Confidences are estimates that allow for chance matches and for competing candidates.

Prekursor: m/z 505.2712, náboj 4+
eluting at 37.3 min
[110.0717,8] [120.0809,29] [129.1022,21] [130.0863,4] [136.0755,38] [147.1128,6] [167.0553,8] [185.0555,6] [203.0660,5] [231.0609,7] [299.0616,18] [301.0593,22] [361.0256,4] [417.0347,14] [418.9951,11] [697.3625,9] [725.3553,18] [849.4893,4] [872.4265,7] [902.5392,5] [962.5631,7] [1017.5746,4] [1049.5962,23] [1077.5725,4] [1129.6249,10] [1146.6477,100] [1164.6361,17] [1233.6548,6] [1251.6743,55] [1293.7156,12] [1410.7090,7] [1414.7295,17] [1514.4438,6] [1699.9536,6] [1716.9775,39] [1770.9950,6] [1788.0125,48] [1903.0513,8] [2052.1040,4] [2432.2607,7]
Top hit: DDAPRAVFPSIVGRPRHQ (90%)
Mods: none
Chemical formula: C88H140N30O25
Precursor mass error: -2.4 ppm
Bonds covered: 7 of 17
Matched peaks: 1146.65: y(10), 1788.01: y(16), 1716.98: y(15), 120.08: imm(F), 1049.60: y(9), 725.36: b(7), 1293.72: y(11), 1129.62: y(10)-NH3, 697.36: a(7), 1903.05: y(17), 110.07: imm(H), 962.56: y(8), 872.43: b(8), 231.06: b(2), 1771.00: y(16)-NH3, 1699.95: y(15)-NH3, 203.07: a(2)

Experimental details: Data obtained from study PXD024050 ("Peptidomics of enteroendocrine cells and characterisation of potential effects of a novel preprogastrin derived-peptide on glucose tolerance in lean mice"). Source organism: Mus musculus. Protease digestion: not performed. Data acquired on Q Exactive.